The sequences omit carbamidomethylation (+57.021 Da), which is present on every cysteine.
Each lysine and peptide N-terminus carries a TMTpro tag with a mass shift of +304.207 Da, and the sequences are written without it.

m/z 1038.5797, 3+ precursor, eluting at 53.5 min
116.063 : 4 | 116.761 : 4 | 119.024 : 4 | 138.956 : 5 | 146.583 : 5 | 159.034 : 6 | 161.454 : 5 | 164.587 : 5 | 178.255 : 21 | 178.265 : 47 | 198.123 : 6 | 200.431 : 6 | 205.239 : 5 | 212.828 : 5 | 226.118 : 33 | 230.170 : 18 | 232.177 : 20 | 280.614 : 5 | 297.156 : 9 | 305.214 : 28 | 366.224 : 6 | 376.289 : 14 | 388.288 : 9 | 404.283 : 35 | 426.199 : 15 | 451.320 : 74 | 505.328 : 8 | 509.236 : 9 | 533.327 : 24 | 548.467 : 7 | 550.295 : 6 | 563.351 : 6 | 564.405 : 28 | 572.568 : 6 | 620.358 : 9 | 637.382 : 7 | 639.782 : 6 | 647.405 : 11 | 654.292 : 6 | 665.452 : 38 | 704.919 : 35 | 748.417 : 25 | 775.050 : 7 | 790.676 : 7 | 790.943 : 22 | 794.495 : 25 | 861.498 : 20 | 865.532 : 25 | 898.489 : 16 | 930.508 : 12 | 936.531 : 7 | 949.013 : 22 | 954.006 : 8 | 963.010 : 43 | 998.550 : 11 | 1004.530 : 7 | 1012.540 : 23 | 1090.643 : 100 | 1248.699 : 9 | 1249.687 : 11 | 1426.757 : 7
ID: VESQLKDGDTNEVPQAETLK
Conf.: 0.99
Chemical formula: C116[13C]21H228N28[15N]6O46
Error: +3.2 ppm
Bond coverage: 16 of 19
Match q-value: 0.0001
Organism: Mus musculus
Observed mass: 3112.717 Da
Peak annotations:
198.123	internal PQ-CO
226.118	internal PQ
297.156	internal PQA
305.214	cleaved tag
376.289	a1
404.283	b1
426.199	internal PQAE
451.320	y1
505.328	a2
533.327	b2
564.405	y2
620.358	b3
647.405	b6++
665.452	y3
704.919	b7++
748.417	b4
790.943	b9++
794.495	y4
861.498	b5
865.532	y5
898.489	b11++
954.006	b12-H2O++
963.010	b12++
1012.540	b13++
1090.643	y7

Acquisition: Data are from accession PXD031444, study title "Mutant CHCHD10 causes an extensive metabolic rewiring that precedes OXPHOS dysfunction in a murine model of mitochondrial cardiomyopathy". This one is from Mus musculus. The protease here was trypsin. For these measurements the instrument was Orbitrap Fusion Lumos and fragmentation was done by HCD.